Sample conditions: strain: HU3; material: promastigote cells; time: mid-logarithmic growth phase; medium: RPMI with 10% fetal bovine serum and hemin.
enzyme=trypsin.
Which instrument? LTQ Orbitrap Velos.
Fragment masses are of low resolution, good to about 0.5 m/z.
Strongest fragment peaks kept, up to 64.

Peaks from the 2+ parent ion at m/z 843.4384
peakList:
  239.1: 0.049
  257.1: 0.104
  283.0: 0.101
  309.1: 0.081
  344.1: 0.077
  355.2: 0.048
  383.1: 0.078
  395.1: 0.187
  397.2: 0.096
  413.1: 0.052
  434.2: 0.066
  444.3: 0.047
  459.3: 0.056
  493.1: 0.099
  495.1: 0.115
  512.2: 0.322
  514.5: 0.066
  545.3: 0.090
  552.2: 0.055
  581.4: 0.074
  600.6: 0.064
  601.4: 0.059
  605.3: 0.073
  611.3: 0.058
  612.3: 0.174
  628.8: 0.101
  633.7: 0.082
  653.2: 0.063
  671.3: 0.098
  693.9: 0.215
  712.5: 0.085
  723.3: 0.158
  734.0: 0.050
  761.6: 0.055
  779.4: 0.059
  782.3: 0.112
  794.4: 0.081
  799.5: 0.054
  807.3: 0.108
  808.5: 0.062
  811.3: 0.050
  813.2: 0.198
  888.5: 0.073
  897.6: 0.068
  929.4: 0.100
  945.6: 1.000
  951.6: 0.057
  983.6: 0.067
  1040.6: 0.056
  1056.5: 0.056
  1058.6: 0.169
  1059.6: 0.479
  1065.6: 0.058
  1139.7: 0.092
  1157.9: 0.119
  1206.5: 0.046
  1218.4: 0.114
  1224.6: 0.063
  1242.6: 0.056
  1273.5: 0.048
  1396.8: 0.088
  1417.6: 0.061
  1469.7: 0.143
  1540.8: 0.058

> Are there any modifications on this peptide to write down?
Yes, the peptide has carbamidomethylation on C10.

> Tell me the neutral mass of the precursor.
1684.862 Da, where the mass equals 2 times (m/z − 1.00728).

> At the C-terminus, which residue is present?
K, that is, lysine.

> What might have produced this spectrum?
- QGDEVVIGQC[Carbamidomethyl]RPLSK (confidence 99%)

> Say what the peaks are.
945.6 y8 | 512.2 b5-NH3 | 693.9 y12++ | 1058.6 y9 | 1157.9 y10 | 1139.7 y10-H2O | 888.5 y7 | 600.6 y5 | 1224.6 b11-H2O | 611.3 b6-NH3 | 1242.6 b11 | 1040.6 y9-H2O | 413.1 b4-NH3 | 444.3 y4